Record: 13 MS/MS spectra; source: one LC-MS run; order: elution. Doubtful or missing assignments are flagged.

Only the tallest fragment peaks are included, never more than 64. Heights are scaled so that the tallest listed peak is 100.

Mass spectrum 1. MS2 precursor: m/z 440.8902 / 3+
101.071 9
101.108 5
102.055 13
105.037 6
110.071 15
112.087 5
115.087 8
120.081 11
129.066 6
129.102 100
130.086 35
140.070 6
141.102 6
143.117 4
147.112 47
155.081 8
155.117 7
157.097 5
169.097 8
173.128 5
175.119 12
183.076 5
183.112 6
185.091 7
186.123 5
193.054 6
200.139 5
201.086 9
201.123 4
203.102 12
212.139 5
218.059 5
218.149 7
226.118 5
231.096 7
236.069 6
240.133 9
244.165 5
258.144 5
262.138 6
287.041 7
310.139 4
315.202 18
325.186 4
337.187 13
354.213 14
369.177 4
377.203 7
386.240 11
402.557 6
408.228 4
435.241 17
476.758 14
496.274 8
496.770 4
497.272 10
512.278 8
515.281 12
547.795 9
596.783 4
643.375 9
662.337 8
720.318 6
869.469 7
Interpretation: KAAT[Phospho]PEKEAPAK
Estimated probability: 99%
Theoretical neutral mass: 1319.6486 Da; Error: +0.1 ppm; Bond coverage: 9 of 11; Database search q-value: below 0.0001; Order taken from the database: A3-T4, P5-E6
What each peak is: 147.112 is y1 +K, 218.149 is y2 +A, 315.202 is y3 +P, 386.240 is y4 +A, 515.281 is y5 +E, 258.144 is y5²⁺, 643.375 is y6 +K, 869.469 is y8 +PE, 435.241 is y8²⁺, 596.783 is y11²⁺ +AAT[Phospho], 200.139 is b2 +KA, 129.102 is y1-H2O, 130.086 is y1-NH3, 201.123 is y2-NH3, 497.272 is y5-H2O, 476.758 is y9-H3PO4²⁺, 512.278 is y10-H3PO4²⁺, 547.795 is y11-H3PO4²⁺, 183.112 is b2-NH3, 354.213 is b4-H3PO4, 101.108 is a1, 408.228 is precursor-H3PO4³⁺, 240.133 is int(APA), 369.177 is int(EAPA), 102.055 is immonium E

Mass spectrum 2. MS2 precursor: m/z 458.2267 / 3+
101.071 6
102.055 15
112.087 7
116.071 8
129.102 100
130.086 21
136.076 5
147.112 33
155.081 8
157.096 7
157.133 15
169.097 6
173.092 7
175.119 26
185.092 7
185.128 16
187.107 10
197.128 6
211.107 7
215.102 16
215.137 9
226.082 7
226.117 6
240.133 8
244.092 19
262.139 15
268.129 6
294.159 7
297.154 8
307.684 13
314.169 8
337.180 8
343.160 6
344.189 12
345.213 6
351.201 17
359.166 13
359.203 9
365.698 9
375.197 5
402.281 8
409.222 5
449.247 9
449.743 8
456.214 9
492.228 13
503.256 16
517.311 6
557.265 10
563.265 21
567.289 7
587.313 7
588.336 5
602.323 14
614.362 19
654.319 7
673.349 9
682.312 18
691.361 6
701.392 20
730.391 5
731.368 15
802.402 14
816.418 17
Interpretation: DSRPPEKATEDK
Estimated probability: 99%
Theoretical neutral mass: 1371.6630 Da; Error: -3.5 ppm; Bond coverage: 7 of 11; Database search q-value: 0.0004; Order taken from the database: D1-R3, P5-E6, T9-E10
What each peak is: 147.112 is y1 +K, 262.139 is y2 +D, 492.228 is y4 +TE, 563.265 is y5 +A, 691.361 is y6 +K, 359.166 is b3 +DSR, 456.214 is b4 +P, 682.312 is b6 +PE, 129.102 is y1-H2O, 130.086 is y1-NH3, 673.349 is y6-H2O, 337.180 is y6-H2O²⁺, 654.319 is a6, 102.055 is immonium E, 112.087 is immonium R-NH3

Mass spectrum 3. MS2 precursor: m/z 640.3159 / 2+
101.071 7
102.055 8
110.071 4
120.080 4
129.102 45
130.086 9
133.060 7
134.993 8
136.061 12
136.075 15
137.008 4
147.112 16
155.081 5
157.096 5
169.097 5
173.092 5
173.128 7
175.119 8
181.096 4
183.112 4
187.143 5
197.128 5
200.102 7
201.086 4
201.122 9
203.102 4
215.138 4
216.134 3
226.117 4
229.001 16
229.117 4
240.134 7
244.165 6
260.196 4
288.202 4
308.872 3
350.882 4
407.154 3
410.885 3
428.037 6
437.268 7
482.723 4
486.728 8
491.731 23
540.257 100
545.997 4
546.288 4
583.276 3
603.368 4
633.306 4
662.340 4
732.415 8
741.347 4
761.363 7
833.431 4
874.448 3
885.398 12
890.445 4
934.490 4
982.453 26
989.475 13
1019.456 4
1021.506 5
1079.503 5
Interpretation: LSPPGSSAASSYR
Estimated probability: 99%
Theoretical neutral mass: 1278.6204 Da; Error: -2.5 ppm; Bond coverage: 6 of 12; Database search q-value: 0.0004; Order taken from the database: L1-S2, G5-S6, S7-A8, A9-Y12
What each peak is: 175.119 is y1 +R, 583.276 is y5, 741.347 is y7 +SA, 885.398 is y9 +GS, 982.453 is y10 +P, 491.731 is y10²⁺, 1079.503 is y11 +P, 540.257 is y11²⁺, 201.122 is b2 +LS, 482.723 is y10-H2O²⁺, 183.112 is b2-H2O, 173.128 is a2, 136.075 is immonium Y

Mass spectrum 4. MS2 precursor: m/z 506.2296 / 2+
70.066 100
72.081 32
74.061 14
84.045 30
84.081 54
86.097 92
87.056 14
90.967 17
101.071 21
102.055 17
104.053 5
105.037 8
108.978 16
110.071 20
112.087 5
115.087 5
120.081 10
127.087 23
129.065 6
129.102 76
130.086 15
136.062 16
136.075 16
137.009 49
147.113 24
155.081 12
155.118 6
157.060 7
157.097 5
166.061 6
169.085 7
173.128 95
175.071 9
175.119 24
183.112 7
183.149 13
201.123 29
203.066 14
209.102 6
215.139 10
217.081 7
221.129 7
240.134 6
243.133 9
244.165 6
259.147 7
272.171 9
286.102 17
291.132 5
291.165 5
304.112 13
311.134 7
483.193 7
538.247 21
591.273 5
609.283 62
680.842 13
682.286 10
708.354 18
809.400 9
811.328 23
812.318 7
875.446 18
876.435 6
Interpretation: SDTVATMMR
Estimated probability: 90%
Theoretical neutral mass: 1010.4525 Da; Error: -7.8 ppm; Bond coverage: 5 of 8; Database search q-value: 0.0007; Order taken from the database: S1-D2, T6-M8
What each peak is: 175.119 is y1 +R, 538.247 is y4 +TMM, 609.283 is y5 +A, 708.354 is y6 +V, 809.400 is y7 +T, 203.066 is b2 +SD, 304.112 is b3 +T, 591.273 is y5-H2O, 286.102 is b3-H2O, 175.071 is a2, 72.081 is immonium V, 74.061 is immonium T, 104.053 is immonium M, 112.087 is immonium R-NH3

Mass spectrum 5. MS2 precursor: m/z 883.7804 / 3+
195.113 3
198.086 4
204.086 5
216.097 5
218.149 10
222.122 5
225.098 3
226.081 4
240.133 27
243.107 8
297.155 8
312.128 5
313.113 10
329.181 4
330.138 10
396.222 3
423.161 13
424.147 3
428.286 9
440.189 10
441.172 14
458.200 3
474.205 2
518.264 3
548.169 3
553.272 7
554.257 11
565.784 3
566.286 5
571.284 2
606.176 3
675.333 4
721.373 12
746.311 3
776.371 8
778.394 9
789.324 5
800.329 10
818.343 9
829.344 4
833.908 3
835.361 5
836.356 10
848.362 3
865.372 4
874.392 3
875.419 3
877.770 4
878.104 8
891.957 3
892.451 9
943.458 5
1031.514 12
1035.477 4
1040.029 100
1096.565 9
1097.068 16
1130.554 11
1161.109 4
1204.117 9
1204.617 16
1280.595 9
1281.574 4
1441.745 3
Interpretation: QNSQLPAQVQNGPSQEELEIQRR
Estimated probability: 90%
Theoretical neutral mass: 2648.3267 Da; Error: -2.7 ppm; Bond coverage: 7 of 22; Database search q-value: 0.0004; Order taken from the database: Q1-N2, P6-Q8, V9-Q10, G12-R23
What each peak is: 1441.745 is y12, 721.373 is y12²⁺, 778.394 is y13²⁺ +N, 891.957 is y15²⁺ +VQ, 1040.029 is y18²⁺ +PAQ, 1096.565 is y19²⁺ +L, 1204.117 is y21²⁺ +SQ, 243.107 is b2 +QN, 330.138 is b3 +S, 458.200 is b4 +Q, 571.284 is b5 +L, 833.908 is y14-NH3²⁺, 1031.514 is y18-NH3²⁺, 225.098 is b2-H2O, 226.081 is b2-NH3, 312.128 is b3-H2O, 313.113 is b3-NH3, 440.189 is b4-H2O, 441.172 is b4-NH3, 553.272 is b5-H2O, 554.257 is b5-NH3, 877.770 is precursor-H2O³⁺, 878.104 is precursor-NH3³⁺, 198.086 is int(SQ-H2O), 216.097 is int(SQ), 297.155 is int(PAQ), 329.181 is int(SQL), 396.222 is int(PAQV), 1097.068 is y19²⁺+i, 1204.617 is y21²⁺+i

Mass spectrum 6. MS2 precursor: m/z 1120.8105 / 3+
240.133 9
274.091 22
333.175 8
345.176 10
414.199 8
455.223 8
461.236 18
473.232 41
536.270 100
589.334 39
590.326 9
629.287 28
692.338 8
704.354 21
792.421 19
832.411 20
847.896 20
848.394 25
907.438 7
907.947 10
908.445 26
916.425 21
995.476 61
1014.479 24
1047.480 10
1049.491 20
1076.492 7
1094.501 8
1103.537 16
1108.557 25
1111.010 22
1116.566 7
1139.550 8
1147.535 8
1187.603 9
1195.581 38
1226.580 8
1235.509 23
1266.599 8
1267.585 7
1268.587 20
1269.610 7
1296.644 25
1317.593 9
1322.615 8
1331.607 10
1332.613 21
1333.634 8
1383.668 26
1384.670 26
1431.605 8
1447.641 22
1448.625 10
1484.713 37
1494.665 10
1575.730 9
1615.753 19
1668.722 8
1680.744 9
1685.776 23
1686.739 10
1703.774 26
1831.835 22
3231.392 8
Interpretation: SEKQSS[Phospho]PDQVS[Phospho]PVSEMTSTSLYQDKQEGK
Estimated probability: 85%
Close rivals: SEKQS[Phospho]SPDQVS[Phospho]PVSEMTSTSLYQDKQEGK 15%
The fragments leave the site open.
Theoretical neutral mass: 3359.4153 Da; Error: -1.7 ppm; Bond coverage: 17 of 28; Order taken from the database: S1-K3, S5-S6, P7-S11, P12-V13, S14-E15, E27-K29
What each peak is (first sequence): 333.175 is y3 +EGK, 461.236 is y4 +Q, 589.334 is y5 +K, 704.354 is y6 +D, 832.411 is y7 +Q, 995.476 is y8 +Y, 1108.557 is y9 +L, 1195.581 is y10 +S, 1296.644 is y11 +T, 1383.668 is y12 +S, 692.338 is y12²⁺, 1484.713 is y13 +T, 1615.753 is y14 +M, 1831.835 is y16 +SE, 916.425 is y16²⁺, 1014.479 is y18²⁺ +PV, 1317.593 is y23²⁺, 345.176 is b3 +SEK, 473.232 is b4 +Q, 1268.587 is y23-H3PO4²⁺, 455.223 is b4-H2O, 629.287 is b6-H3PO4, 1431.605 is b13-H3PO4, 1384.670 is y12+i

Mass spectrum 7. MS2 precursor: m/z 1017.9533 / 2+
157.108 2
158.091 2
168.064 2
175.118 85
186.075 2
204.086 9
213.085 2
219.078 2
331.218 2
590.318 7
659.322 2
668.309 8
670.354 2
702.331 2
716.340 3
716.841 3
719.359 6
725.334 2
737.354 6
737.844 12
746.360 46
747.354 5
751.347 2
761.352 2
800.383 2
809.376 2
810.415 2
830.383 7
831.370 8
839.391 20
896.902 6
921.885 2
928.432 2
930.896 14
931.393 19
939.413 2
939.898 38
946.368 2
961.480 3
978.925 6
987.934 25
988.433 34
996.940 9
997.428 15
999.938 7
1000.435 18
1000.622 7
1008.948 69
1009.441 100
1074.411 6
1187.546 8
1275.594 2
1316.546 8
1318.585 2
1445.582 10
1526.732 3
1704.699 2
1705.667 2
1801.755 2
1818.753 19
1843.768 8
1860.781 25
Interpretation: [Acetyl]-AEDADMRNELEEMQRR
Estimated probability: 90%
Close rivals: [Acetyl]-AEDADRMNELEEMQRR 10%
These differ by one swap of neighbours.
Theoretical neutral mass: 2033.8895 Da; Error: +1.3 ppm; Bond coverage: 8 of 15; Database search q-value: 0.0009; Order taken from the database: A1-E2, A4-D5, M6-E9, L10-E11, M13-Q14
What each peak is (first sequence): 175.118 is y1 +R, 331.218 is y2 +R, 590.318 is y4 +MQ, 719.359 is y5 +E, 961.480 is y7 +LE, 746.360 is y11²⁺, 839.391 is y13²⁺ +AD, 896.902 is y14²⁺ +D, 1074.411 is b9, 1316.546 is b11 +LE, 1445.582 is b12 +E, 1860.781 is b15 +MQR, 930.896 is b15²⁺, 157.108 is y1-H2O, 158.091 is y1-NH3, 702.331 is y5-NH3, 830.383 is y6-H2O, 831.370 is y6-NH3, 1187.546 is y9-NH3, 737.354 is y11-H2O²⁺, 737.844 is y11-NH3²⁺, 1843.768 is b15-NH3, 921.885 is b15-H2O²⁺, 1008.948 is precursor-H2O²⁺, 1009.441 is precursor-NH3²⁺, 931.393 is b15²⁺+i

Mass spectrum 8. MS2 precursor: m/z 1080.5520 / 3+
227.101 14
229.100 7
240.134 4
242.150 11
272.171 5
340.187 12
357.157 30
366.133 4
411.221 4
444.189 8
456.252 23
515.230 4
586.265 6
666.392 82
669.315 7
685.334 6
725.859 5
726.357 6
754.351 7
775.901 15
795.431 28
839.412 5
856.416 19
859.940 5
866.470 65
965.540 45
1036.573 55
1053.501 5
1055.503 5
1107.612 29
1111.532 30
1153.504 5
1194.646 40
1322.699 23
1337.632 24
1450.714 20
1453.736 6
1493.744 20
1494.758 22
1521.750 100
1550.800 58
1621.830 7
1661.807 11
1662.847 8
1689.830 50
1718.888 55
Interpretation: LAGAEEERPGTPELAPAPMQSAAVAEPLPSPR
Estimated probability: 99%
Theoretical neutral mass: 3238.6292 Da; Error: +1.5 ppm; Bond coverage: 19 of 31; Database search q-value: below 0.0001; Order taken from the database: L1-G3, A4-R8, P9-T11, P12-E13, P27-L28, P29-S30, P31-R32
What each peak is: 272.171 is y2 +PR, 456.252 is y4 +PS, 666.392 is y6 +PL, 795.431 is y7 +E, 866.470 is y8 +A, 965.540 is y9 +V, 1036.573 is y10 +A, 1107.612 is y11 +A, 1194.646 is y12 +S, 1322.699 is y13 +Q, 1453.736 is y14 +M, 1550.800 is y15 +P, 775.901 is y15²⁺, 1621.830 is y16 +A, 1718.888 is y17 +P, 859.940 is y17²⁺, 242.150 is b3 +LAG, 856.416 is b8, 1111.532 is b11 +PGT, 1337.632 is b13 +PE, 669.315 is b13²⁺, 1450.714 is b14 +L, 725.859 is b14²⁺, 1521.750 is b15 +A, 1689.830 is b17 +PA, 227.101 is int(PE), 229.100 is int(PM), 240.134 is int(APA), 340.187 is int(PEL), 357.157 is int(PMQ), 411.221 is int(PELA), 444.189 is int(PMQS), 515.230 is int(PMQSA), 586.265 is int(PMQSAA), 726.357 is b14²⁺+i

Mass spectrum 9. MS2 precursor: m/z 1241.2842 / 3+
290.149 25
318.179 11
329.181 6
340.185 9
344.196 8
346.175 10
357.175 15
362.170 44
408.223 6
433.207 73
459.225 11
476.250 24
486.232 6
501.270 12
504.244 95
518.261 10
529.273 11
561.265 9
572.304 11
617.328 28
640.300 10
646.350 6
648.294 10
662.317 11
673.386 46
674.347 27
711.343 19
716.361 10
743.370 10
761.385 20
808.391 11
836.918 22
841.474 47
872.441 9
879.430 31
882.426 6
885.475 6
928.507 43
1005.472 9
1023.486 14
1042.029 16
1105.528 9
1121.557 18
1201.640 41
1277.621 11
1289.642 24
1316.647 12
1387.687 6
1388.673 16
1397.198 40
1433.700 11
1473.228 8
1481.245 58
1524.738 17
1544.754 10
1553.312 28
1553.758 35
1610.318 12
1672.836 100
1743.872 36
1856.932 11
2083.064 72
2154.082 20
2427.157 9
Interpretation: DVFAALGSPAPAAGASGQAPELAPSTADSSVSPAPAKTEK
Estimated probability: 90%
Theoretical neutral mass: 3720.8483 Da; Error: -4.7 ppm; Bond coverage: 17 of 39; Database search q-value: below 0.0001; Order taken from the database: D1-F3, P9-A10, P11-A13, G14-Q18, P20-L22, P24-T26, A27-D28, S29-V31, P33-A34, P35-K40
What each peak is: 673.386 is y6, 841.474 is y8 +PA, 928.507 is y9 +S, 1201.640 is y12 +SSV, 1387.687 is y14 +AD, 1672.836 is y17 +PST, 836.918 is y17²⁺, 1743.872 is y18 +A, 872.441 is y18²⁺, 2083.064 is y21 +PEL, 1042.029 is y21²⁺, 2154.082 is y22 +A, 1277.621 is y27²⁺, 1397.198 is y30²⁺ +PAA, 1481.245 is y32²⁺ +PA, 1524.738 is y33²⁺ +S, 362.170 is b3 +DVF, 433.207 is b4 +A, 504.244 is b5 +A, 617.328 is b6 +L, 674.347 is b7 +G, 761.385 is b8 +S, 1388.673 is y30-NH3²⁺, 1544.754 is y34-NH3²⁺, 486.232 is b5-H2O, 743.370 is b8-H2O, 476.250 is a5, 646.350 is a7, 290.149 is int(FAA), 318.179 is int(VFA), 329.181 is int(ALGS), 340.185 is int(PEL), 357.175 is int(APST), 408.223 is int(PAPAA)

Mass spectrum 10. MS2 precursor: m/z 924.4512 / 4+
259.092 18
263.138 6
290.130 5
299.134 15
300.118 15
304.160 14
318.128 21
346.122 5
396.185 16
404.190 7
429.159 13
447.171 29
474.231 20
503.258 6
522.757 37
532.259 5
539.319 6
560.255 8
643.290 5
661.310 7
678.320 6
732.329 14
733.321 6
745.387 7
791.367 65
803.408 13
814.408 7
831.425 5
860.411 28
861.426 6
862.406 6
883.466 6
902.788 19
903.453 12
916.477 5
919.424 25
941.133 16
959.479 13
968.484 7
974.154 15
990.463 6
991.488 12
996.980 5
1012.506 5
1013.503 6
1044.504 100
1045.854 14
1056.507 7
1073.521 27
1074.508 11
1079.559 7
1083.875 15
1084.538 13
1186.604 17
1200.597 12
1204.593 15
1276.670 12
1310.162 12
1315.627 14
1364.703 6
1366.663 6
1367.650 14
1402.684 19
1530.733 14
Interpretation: TSEELTDVDSPLPHYRVEPSLEGVPSKGNQEER
Estimated probability: 90%
Theoretical neutral mass: 3693.7758 Da; Error: -0.0 ppm; Bond coverage: 11 of 32; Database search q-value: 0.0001; Order taken from the database: T1-E3, D7-L12, P13-E22, G23-V24, G28-E31, E32-R33
What each peak is: 304.160 is y2 +ER, 732.329 is y6, 860.411 is y7 +K, 474.231 is y8²⁺ +S, 1044.504 is y9 +P, 522.757 is y9²⁺, 1200.597 is y11 +GV, 1204.593 is y21²⁺, 803.408 is y21³⁺, 1045.854 is y28³⁺, 318.128 is b3 +TSE, 447.171 is b4 +E, 560.255 is b5 +L, 661.310 is b6 +T, 300.118 is b3-H2O, 429.159 is b4-H2O, 643.290 is b6-H2O, 1074.508 is b19-H2O²⁺, 290.130 is a3, 532.259 is a5, 259.092 is int(EE), 346.122 is int(SEE)

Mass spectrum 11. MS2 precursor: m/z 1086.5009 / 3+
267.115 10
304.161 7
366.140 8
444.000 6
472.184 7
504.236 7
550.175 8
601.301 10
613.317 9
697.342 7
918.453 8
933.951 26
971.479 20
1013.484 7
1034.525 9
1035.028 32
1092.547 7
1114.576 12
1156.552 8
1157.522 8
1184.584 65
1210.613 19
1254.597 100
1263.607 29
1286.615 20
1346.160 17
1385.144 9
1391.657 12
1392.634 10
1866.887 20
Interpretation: LC[Carbamidomethyl]S[Phospho]QYGTPVFSAPGHALHPGEPALGEAEER
Estimated probability: 35%
Close rivals: LC[Carbamidomethyl]SQYGT[Phospho]PVFSAPGHALHPGEPALGEAEER 30%; LC[Carbamidomethyl]SQY[Phospho]GTPVFSAPGHALHPGEPALGEAEER 25%
The fragments leave the site open.
What each peak is (first sequence): 304.161 is y2 +ER, 504.236 is y4 +AE, 971.479 is y9, 1157.522 is y11 +GE, 1254.597 is y12 +P, 1391.657 is y13 +H, 1866.887 is y18, 933.951 is y18²⁺, 1184.584 is y23²⁺, 1263.607 is y25²⁺ +GT, 613.317 is int(PGHALH)

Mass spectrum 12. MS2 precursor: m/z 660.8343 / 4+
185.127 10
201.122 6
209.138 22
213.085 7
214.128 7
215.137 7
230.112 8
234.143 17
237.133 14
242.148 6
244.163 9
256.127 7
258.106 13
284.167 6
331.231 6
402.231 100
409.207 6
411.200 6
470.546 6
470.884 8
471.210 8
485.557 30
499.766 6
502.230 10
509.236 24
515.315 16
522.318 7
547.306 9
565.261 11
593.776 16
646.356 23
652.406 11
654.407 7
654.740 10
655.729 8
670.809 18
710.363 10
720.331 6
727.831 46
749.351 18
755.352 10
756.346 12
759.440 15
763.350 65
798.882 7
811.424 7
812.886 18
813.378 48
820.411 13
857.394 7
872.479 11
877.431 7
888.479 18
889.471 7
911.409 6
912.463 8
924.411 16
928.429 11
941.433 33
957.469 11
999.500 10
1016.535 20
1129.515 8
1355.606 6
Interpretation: GRPAPGFHHGDGPGNAVQEIMIPASK
Estimated probability: 99%
Theoretical neutral mass: 2639.3027 Da; Error: +2.0 ppm; Bond coverage: 15 of 25; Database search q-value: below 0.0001; Order taken from the database: G1-R2, P3-H8, G10-D11, P13-G14, P23-A24, S25-K26
What each peak is: 234.143 is y2 +SK, 402.231 is y4 +PA, 515.315 is y5 +I, 646.356 is y6 +M, 759.440 is y7 +I, 888.479 is y8 +E, 1016.535 is y9 +Q, 214.128 is b2 +GR, 820.411 is b8, 957.469 is b9 +H, 1129.515 is b11 +GD, 565.261 is b11²⁺, 593.776 is b12²⁺ +G, 670.809 is b14²⁺ +PG, 727.831 is b15²⁺ +N, 485.557 is b15³⁺, 763.350 is b16²⁺ +A, 509.236 is b16³⁺, 812.886 is b17²⁺ +V, 941.433 is b19²⁺ +QE, 999.500 is y9-NH3, 499.766 is y9-H2O²⁺, 230.112 is int(QE-CO), 256.127 is int(PAS), 258.106 is int(QE), 502.230 is int(QEIM)

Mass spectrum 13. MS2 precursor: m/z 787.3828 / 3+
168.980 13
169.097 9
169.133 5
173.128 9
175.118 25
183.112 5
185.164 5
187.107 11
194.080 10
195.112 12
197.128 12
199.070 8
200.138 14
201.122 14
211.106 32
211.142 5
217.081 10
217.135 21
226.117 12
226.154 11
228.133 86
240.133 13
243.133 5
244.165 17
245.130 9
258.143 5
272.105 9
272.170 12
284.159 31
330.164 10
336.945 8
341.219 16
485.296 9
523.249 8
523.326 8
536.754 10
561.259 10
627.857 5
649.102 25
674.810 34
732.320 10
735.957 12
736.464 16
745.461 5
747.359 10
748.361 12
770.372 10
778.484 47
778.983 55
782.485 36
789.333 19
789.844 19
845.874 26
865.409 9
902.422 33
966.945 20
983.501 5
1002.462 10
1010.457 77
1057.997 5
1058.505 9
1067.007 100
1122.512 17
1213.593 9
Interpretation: VQLSELLNDFEERPEEQER
Estimated probability: 99%
Theoretical neutral mass: 2359.1292 Da; Error: -1.1 ppm; Bond coverage: 11 of 18; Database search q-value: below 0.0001; Order taken from the database: V1-Q2, F10-E11, E12-E15, E16-E18
What each peak is: 175.118 is y1 +R, 561.259 is y4 +EQE, 536.754 is y8²⁺, 674.810 is y10²⁺ +FE, 732.320 is y11²⁺ +D, 789.333 is y12²⁺ +N, 845.874 is y13²⁺ +L, 902.422 is y14²⁺ +L, 966.945 is y15²⁺ +E, 1010.457 is y16²⁺ +S, 1067.007 is y17²⁺ +L, 228.133 is b2 +VQ, 341.219 is b3 +L, 1057.997 is y17-H2O²⁺, 1058.505 is y17-NH3²⁺, 1122.512 is y18-NH3²⁺, 211.106 is b2-NH3, 200.138 is a2, 173.128 is int(LS-CO), 183.112 is int(LS-H2O), 199.070 is int(SE-H2O), 201.122 is int(LS), 217.081 is int(SE), 243.133 is int(EL), 330.164 is int(LSE)

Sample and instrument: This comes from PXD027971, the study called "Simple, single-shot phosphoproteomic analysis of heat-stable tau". Species in the dataset: Macaca mulatta and Rattus norvegicus. Sample conditions: material: dorsolateral prefrontal cortex; time: 28.6 years of age; age group: aged; extract: heat-stable fraction, total lysate (unenriched). Cleaved with trypsin. Instrument of acquisition: Q Exactive.